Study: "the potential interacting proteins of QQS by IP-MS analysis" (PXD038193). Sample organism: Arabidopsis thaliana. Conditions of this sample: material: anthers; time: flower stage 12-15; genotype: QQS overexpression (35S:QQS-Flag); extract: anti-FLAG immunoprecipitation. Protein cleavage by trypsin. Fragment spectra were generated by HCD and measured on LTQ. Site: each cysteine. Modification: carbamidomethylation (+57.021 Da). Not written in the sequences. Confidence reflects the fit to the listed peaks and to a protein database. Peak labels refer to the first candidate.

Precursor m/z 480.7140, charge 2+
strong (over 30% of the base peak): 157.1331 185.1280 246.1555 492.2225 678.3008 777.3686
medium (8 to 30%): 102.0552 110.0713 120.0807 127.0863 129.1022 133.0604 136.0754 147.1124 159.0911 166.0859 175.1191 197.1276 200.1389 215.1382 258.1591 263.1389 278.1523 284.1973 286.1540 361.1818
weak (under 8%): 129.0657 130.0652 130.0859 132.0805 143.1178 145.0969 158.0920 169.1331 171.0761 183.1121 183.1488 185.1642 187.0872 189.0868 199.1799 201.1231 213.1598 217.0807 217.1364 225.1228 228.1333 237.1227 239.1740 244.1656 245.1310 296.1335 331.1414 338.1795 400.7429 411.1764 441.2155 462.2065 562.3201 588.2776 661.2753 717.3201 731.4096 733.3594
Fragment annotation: 136.0754: immonium Y, 147.1124: y1, 129.1022: y1-H2O, 278.1523: y2, 130.0859: y1-NH3, 441.2155: y3, 183.1121: b2-H2O, 201.1231: b2
Putative peptide: SIGDM[+15.9949]YMK, 25%; TDWSHAPF, 10%